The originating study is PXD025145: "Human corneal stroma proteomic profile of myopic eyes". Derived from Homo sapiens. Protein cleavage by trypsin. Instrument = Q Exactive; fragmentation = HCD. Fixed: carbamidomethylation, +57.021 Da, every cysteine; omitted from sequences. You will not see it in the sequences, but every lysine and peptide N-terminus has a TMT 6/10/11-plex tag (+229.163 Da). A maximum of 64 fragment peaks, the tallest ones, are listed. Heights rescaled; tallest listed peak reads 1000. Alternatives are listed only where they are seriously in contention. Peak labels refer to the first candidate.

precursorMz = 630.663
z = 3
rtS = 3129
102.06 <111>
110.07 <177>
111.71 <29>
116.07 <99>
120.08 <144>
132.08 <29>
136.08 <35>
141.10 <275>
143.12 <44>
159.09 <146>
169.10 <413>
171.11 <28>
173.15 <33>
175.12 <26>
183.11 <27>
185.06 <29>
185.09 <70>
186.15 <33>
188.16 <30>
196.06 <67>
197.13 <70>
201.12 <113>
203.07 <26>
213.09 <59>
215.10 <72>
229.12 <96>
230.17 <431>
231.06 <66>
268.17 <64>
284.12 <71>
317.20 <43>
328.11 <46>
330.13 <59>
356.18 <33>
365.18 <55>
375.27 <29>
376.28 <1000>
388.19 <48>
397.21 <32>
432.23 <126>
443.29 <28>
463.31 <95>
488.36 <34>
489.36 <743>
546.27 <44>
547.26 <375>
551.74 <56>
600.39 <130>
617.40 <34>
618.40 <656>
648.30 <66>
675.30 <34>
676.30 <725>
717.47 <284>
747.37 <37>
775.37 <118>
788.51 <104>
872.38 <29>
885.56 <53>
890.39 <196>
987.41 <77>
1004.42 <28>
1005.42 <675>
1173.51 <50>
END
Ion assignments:
- 376.28: y1+ +K
- 489.36: y2+ +L
- 618.40: y3+ +E
- 717.47: y4+ +V
- 788.51: y5+ +A
- 885.56: y6+ +P
- 443.29: y6++
- 317.20: b1+ +S
- 432.23: b2+ +D
- 547.26: b3+ +D
- 676.30: b4+ +E
- 775.37: b5+ +V
- 890.39: b6+ +D
- 1005.42: b7+ +D
- 1173.51: b9+ +PA
- 600.39: y3-H2O+
- 872.38: b6-H2O+
- 987.41: b7-H2O+
- 648.30: a4+
- 747.37: a5+
- 141.10: int. PA-CO
- 143.12: int. AV-CO
- 169.10: int. PA
- 171.11: int. AV
- 185.09: int. DP-CO
- 201.12: int. EV-CO
- 203.07: int. DD-CO
- 213.09: int. DP
- 215.10: int. VD
- 229.12: int. EV
- 231.06: int. DD
- 268.17: int. PAV
- 284.12: int. DPA
- 328.11: int. DDP
- 330.13: int. VDD
- 397.21: int. PAVE
- 102.06: imm E
- 230.17: tag ion
Candidate: SDDEVDDPAVELK
Estimated confidence: 0.99
Close rivals: none found
Modified residues: only the fixed ones
Elemental formula: C75[13C]8H134N16[15N]2O31
Calculated mass: 1888.9671 Da
Intensity explained: 84%
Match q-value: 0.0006
Source protein: Collagen alpha-3(VI) chain (COL6A3, P12111)
Location: 1348-1360
Organism: Homo sapiens